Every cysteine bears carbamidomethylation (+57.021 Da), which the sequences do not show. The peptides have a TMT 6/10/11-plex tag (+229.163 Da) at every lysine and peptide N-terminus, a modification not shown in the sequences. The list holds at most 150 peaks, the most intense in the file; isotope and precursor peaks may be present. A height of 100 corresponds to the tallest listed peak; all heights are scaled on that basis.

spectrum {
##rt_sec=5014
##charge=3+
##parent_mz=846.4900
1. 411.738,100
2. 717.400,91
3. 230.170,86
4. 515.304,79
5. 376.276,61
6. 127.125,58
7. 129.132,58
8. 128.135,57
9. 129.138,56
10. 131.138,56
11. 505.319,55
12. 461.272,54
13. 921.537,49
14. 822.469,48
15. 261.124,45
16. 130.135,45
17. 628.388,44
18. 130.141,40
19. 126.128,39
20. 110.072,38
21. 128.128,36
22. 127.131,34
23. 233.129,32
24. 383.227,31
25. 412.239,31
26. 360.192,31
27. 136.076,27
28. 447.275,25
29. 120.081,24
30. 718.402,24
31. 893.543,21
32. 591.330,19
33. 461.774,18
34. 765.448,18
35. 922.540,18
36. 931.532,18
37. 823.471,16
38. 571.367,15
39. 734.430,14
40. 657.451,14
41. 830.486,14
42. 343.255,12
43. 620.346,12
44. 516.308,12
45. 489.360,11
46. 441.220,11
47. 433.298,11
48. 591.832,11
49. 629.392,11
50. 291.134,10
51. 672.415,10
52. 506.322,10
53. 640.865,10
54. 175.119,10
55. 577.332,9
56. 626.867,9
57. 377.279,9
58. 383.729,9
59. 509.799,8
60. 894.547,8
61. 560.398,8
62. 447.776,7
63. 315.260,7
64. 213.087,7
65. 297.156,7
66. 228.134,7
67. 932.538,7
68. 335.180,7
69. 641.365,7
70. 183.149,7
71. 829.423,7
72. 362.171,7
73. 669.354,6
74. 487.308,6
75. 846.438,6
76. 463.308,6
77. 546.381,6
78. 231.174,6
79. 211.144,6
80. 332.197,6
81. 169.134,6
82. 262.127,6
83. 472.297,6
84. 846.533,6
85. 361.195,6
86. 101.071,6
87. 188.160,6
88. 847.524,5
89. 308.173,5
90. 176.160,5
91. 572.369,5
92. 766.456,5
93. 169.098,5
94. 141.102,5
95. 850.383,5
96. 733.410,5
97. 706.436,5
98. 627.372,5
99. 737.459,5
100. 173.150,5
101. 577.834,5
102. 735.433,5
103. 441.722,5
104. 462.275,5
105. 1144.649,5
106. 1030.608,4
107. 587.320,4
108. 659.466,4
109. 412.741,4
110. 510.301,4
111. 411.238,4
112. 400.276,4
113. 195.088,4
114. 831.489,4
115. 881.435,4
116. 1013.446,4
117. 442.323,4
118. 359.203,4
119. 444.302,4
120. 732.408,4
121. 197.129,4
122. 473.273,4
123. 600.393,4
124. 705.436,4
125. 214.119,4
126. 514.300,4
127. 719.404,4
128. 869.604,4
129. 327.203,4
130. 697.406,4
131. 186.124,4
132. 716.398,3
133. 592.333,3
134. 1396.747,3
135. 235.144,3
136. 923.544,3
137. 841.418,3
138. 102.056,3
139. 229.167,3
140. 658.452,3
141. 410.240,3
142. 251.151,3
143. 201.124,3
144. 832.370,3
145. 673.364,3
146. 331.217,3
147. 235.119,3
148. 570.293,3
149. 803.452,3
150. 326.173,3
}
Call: GIDIHGVPYVINVTLPDEK
Probability: 0.99
Modified residues: only the fixed ones
Chemical formula: C111[13C]8H191N25[15N]2O33
Calculated monoisotopic mass: 2536.4307 Da
Bonds covered: 17 of 18
From protein: ATP-dependent RNA helicase DDX1 (Ddx1, Q91VR5)
Annotation: immonium E 102.056 | immonium H 110.072 | reporter 126.128 | reporter 127.125 | reporter 127.131 | reporter 128.128 | reporter 128.135 | reporter 129.132 | reporter 129.138 | reporter 130.135 | reporter 130.141 | reporter 131.138 | immonium Y 136.076 | int(VP-CO) 169.134 | int(LP-CO) 183.149 | int(NV-CO) 186.124 | int(HG) 195.088 | int(VP) 197.129 | int(VT) 201.124 | int(LP) 211.144 | int(PD) 213.087 | int(NV) 214.119 | int(IN) 228.134 | cleaved tag 230.170 | cleaved tag 13C 231.174 | int(PY-CO) 233.129 | int(IH) 251.151 | int(PY) 261.124 | int(PY) 13C 262.127 | int(IHG) 308.173 | int(LPD) 326.173 | int(VIN) 327.203 | y4²⁺ 359.203 | int(VPY) 360.192 | int(VPY) 13C 361.195 | y1 376.276 | y1 13C 377.279 | b5²⁺ 383.227 | b5²⁺ 13C 383.729 | b2 400.276 | b6²⁺ 411.738 | b6²⁺ 13C 412.239 | b6²⁺ 13C2 412.741 | b7²⁺ 461.272 | b7²⁺ 13C 461.774 | b7²⁺ 13C2 462.275 | int(PYVI) 473.273 | a3 487.308 | y2 505.319 | y2 13C 506.322 | b8²⁺ 509.799 | b8²⁺ 13C 510.301 | b3 515.304 | b3 13C 516.308 | int(PYVIN) 587.320 | b9²⁺ 591.330 | b9²⁺ 13C 591.832 | b9²⁺ 13C2 592.333 | a4 600.393 | y3 620.346 | b4 628.388 | b4 13C 629.392 | b10²⁺ 640.865 | b10²⁺ 13C 641.365 | b11²⁺ 697.406 | y4 717.400 | y4 13C 718.402 | y4 13C2 719.404 | b5 765.448 | b5 13C 766.456 | b6 822.469 | b6 13C 823.471 | y5 830.486 | y5 13C 831.489 | a7 893.543 | a7 13C 894.547 | b7 921.537 | b7 13C 922.540 | b7 13C2 923.544 | y6 931.532 | y6 13C 932.538 | y7 1030.608 | y8 1144.649

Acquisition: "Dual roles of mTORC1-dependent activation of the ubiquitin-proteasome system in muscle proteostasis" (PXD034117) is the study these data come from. Sample from Mus musculus. Conditions of this sample: material: skeletal muscle. Protease: trypsin. Which instrument? Q Exactive HF.